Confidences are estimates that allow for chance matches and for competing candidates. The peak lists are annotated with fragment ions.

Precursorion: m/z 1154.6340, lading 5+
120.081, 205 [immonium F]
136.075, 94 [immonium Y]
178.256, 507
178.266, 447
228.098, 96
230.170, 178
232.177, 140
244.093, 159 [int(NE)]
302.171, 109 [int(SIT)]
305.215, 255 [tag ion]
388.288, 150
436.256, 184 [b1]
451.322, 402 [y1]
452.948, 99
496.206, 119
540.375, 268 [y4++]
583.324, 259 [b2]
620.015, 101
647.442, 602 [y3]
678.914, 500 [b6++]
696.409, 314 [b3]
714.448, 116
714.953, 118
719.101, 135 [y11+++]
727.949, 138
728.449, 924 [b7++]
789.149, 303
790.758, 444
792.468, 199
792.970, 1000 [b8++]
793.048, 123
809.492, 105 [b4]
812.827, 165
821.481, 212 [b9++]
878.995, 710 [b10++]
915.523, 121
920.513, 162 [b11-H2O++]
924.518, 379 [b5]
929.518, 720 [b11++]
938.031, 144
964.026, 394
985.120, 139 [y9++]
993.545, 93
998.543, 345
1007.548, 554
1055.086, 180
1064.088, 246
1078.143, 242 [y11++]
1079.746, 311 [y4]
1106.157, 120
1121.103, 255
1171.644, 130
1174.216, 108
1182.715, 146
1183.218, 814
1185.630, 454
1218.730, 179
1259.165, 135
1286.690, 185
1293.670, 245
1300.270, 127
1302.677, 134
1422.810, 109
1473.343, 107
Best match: [TMTpro]-MFILDK[TMTpro]VEGDTC[Carbamidomethyl]SLNEFSITGSTYAP[Oxidation]IGEVQK[TMTpro]DDK[TMTpro]PVK[TMTpro]
Reliability: 90%
Modifications: a TMTpro tag on the N-terminus, a TMTpro tag on K6, carbamidomethylation on C12, oxidation on P26, a TMTpro tag on K32, a TMTpro tag on K35 and a TMTpro tag on K38; Monoisotopic mass: 5768.1011 Da; Mass error: +5.6 ppm; Backbone bonds with an ion: 16 of 37; Protein match: Sarcoplasmic/endoplasmic reticulum calcium ATPase 2 (Atp2a2, O55143); Organism: Mus musculus; Order not shown by the fragments: C12-I27, G28-E29, V30-D34, P36-V37

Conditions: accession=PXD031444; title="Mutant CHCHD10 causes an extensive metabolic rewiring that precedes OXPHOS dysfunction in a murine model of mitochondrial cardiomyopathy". Sample origin: Mus musculus. The protein sample was treated with trypsin for digestion. MS2 spectra: HCD, acquired on Orbitrap Fusion Lumos.